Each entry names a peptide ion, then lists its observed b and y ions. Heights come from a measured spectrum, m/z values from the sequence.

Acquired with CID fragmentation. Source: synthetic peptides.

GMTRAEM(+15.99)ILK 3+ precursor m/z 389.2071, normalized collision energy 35
489.276; 999 <y8^2>
147.113; 343 <y1>
373.281; 319 <y3>
187.144; 182 <y3^2>
260.197; 178 <y2>
510.254; 148 <b9^2>
189.069; 139 <b2>
649.359; 113 <y5>
453.712; 101 <b8^2>
323.652; 99 <b6^2>
446.218; 87 <b4>
325.183; 84 <y5^2>
554.796; 82 <y9^2>
517.255; 80 <b5>
397.170; 68 <b7^2>
438.752; 52 <y7^2>
520.316; 49 <y4>
906.417; 35 <b8>
259.131; 34 <b5^2>
223.613; 32 <b4^2>
290.117; 22 <b3>
793.333; 19 <b7>
646.298; 14 <b6>
720.396; 5 <y6>
876.497; 1 <y7>

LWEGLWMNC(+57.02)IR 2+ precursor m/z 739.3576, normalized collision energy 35
879.396; 999 <y6>
693.317; 562 <y5>
1178.545; 561 <y9>
1049.502; 494 <y8>
562.277; 380 <y4>
599.319; 276 <b5>
785.398; 230 <b6>
300.171; 224 <b2>
916.439; 167 <b7>
682.816; 127 <y10^2>
992.480; 109 <y7>
448.234; 108 <y3>
1303.596; 94 <b10>
429.213; 80 <b3>
589.776; 78 <y9^2>
486.235; 66 <b4>
1030.481; 37 <b8>
1190.512; 36 <b9>
288.203; 35 <y2>
440.202; 17 <y6^2>
525.255; 5 <y8^2>
1364.624; 4 <y10>
496.744; 4 <y7^2>
347.162; 1 <y5^2>

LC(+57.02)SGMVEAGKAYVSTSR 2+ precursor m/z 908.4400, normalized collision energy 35
1168.596; 999 <y11>
783.400; 889 <y7>
968.516; 699 <y9>
1039.553; 697 <y10>
1267.581; 655 <b12>
1267.664; 655 <y12>
771.883; 580 <y15^2>
712.362; 420 <y6>
777.327; 267 <b7>
549.216; 247 <b5>
549.299; 247 <y5>
1542.758; 221 <y15>
1104.518; 195 <b11>
728.367; 187 <y14^2>
1366.649; 183 <b13>
450.231; 182 <y4>
520.280; 180 <y10^2>
1033.480; 156 <b10>
1455.726; 154 <y14>
848.364; 154 <b8>
648.284; 125 <b6>
634.294; 105 <b12^2>
634.336; 105 <y12^2>
683.828; 92 <b13^2>
517.244; 92 <b10^2>
699.856; 84 <y13^2>
456.251; 83 <y8^2>
821.384; 65 <b16^2>
1641.761; 64 <b16>
727.344; 62 <b14^2>
552.762; 62 <b11^2>
363.199; 57 <y3>
1398.705; 45 <y13>
274.122; 42 <b2>
584.801; 42 <y11^2>
1554.729; 40 <b15>
418.175; 31 <b4>
361.154; 25 <b3>
911.495; 11 <y8>
262.151; 9 <y2>
905.386; 6 <b9>

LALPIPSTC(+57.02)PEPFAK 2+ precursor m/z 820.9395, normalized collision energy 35
672.337; 999 <y12^2>
1133.530; 881 <y10>
567.268; 417 <y10^2>
728.879; 359 <y13^2>
508.349; 204 <b5>
1343.666; 193 <y12>
395.265; 101 <b4>
688.366; 64 <y6>
462.271; 60 <y4>
1179.608; 43 <b11>
953.512; 33 <b9>
1036.477; 32 <y9>
848.397; 29 <y7>
949.445; 25 <y8>
298.213; 22 <b3>
793.482; 20 <b8>
1494.766; 16 <b14>
1246.614; 16 <y11>
692.434; 15 <b7>
764.397; 13 <y14^2>
605.402; 13 <b6>
623.810; 10 <y11^2>
1423.729; 6 <b13>
591.314; 5 <y5>
1456.750; 5 <y13>
518.742; 1 <y9^2>
1050.565; 1 <b10>
475.226; 1 <y8^2>
1276.661; 1 <b12>
365.218; 1 <y3>

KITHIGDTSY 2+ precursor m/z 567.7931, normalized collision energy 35
477.256; 999 <b9^2>
593.377; 769 <b5>
765.425; 426 <b7>
893.400; 403 <y8>
480.293; 358 <b4>
866.473; 275 <b8>
655.293; 270 <y6>
953.505; 258 <b9>
1006.484; 258 <y9>
542.209; 257 <y5>
792.352; 233 <y7>
343.234; 230 <b3>
269.113; 219 <y2>
433.740; 188 <b8^2>
182.081; 155 <y1>
370.161; 141 <y3>
650.398; 91 <b6>
447.204; 69 <y8^2>
503.746; 52 <y9^2>
485.188; 52 <y4>
383.216; 48 <b7^2>
242.186; 45 <b2>
297.192; 39 <b5^2>
396.680; 9 <y7^2>

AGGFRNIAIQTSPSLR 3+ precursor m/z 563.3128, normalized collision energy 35
450.756; 999 <b9^2>
451.259; 999 <y8^2>
514.785; 990 <b10^2>
660.367; 888 <y6>
472.288; 831 <y4>
788.426; 783 <y7>
787.421; 729 <b8>
600.341; 530 <y11^2>
608.825; 448 <b12^2>
900.505; 383 <b9>
394.717; 383 <y7^2>
901.510; 265 <y8>
394.214; 248 <b8^2>
559.320; 196 <y5>
716.384; 130 <b7>
543.319; 72 <y10^2>
486.777; 49 <y9^2>
236.648; 47 <y4^2>
1028.564; 44 <b10>
375.235; 39 <y3>
358.696; 34 <b7^2>
678.391; 33 <y12^2>
780.436; 32 <y14^2>
175.119; 28 <y1>
330.687; 27 <y6^2>
288.203; 24 <y2>
489.257; 21 <b5>
280.164; 19 <y5^2>
757.410; 19 <b15^2>
751.926; 15 <y13^2>
603.300; 11 <b6>
972.547; 11 <y9>
1216.643; 10 <b12>
1129.611; 7 <b11>
186.087; 7 <b3>
333.156; 2 <b4>
245.132; 2 <b5^2>
808.947; 2 <y15^2>
1085.631; 2 <y10>
302.154; 1 <b6^2>
188.121; 1 <y3^2>
565.309; 1 <b11^2>

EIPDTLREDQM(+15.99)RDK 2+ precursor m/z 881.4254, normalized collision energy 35
808.362; 999 <y6>
808.373; 999 <b13^2>
1069.516; 413 <b9>
654.322; 293 <y10^2>
693.335; 210 <y5>
750.859; 67 <b12^2>
760.362; 65 <y12^2>
954.489; 36 <b8>
565.276; 31 <y4>
711.836; 26 <y11^2>
547.256; 21 <y8^2>
825.446; 16 <b7>
937.404; 15 <y7>
1197.575; 10 <b10>
669.345; 8 <b6>
418.241; 4 <y3>
603.798; 3 <y9^2>
455.214; 3 <b4>
535.262; 2 <b9^2>
672.809; 2 <b11^2>
262.140; 2 <y2>
1093.505; 1 <y8>
340.187; 1 <b3>
1615.738; 1 <b13>
477.748; 1 <b8^2>
1422.664; 1 <y11>
599.291; 1 <b10^2>
1500.711; 1 <b12>
1307.637; 1 <y10>
1344.610; 1 <b11>

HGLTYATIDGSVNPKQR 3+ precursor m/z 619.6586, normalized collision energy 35
860.455; 999 <y16^2>
775.402; 645 <y14^2>
528.325; 597 <y4>
831.944; 592 <y15^2>
443.249; 573 <y8^2>
642.368; 569 <y5>
643.320; 514 <b6>
643.347; 514 <y12^2>
607.828; 487 <y11^2>
1000.517; 316 <y9>
885.490; 306 <y8>
744.367; 275 <b7>
972.479; 248 <b9>
741.437; 186 <y6>
500.762; 180 <y9^2>
724.878; 163 <y13^2>
195.088; 120 <b2>
857.452; 117 <b8>
557.304; 115 <y10^2>
572.283; 106 <b5>
828.469; 102 <y7>
321.688; 95 <y5^2>
371.222; 83 <y6^2>
303.178; 79 <y2>
308.172; 75 <b3>
372.687; 75 <b7^2>
1116.532; 70 <b11>
264.666; 68 <y4^2>
1329.643; 59 <b13>
515.254; 49 <b10^2>
841.928; 48 <b16^2>
431.272; 46 <y3>
1113.601; 43 <y10>
1029.500; 42 <b10>
409.219; 41 <b4>
414.738; 39 <y7^2>
1215.600; 39 <b12>
429.229; 29 <b8^2>
1214.649; 27 <y11>
486.743; 26 <b9^2>
558.770; 24 <b11^2>
286.645; 21 <b5^2>
665.325; 20 <b13^2>
777.899; 15 <b15^2>
1285.686; 11 <y12>
216.140; 8 <y3^2>
1448.749; 5 <y13>
175.119; 3 <y1>
1554.791; 2 <b15>
205.113; 1 <b4^2>

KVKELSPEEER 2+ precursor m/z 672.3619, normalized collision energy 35
558.780; 999 <y9^2>
746.332; 840 <y6>
988.458; 777 <y8>
859.416; 719 <y7>
659.299; 513 <y5>
608.314; 467 <y10^2>
1116.553; 364 <y9>
304.162; 352 <y2>
598.392; 238 <b5>
1040.562; 212 <b9>
685.424; 157 <b6>
433.204; 137 <y3>
1215.622; 121 <y10>
356.266; 117 <b3>
228.171; 109 <b2>
485.308; 73 <b4>
1169.605; 70 <b10>
911.520; 59 <b8>
562.247; 42 <y4>
585.306; 18 <b10^2>
373.669; 13 <y6^2>
782.477; 13 <b7>
343.216; 13 <b6^2>
430.211; 3 <y7^2>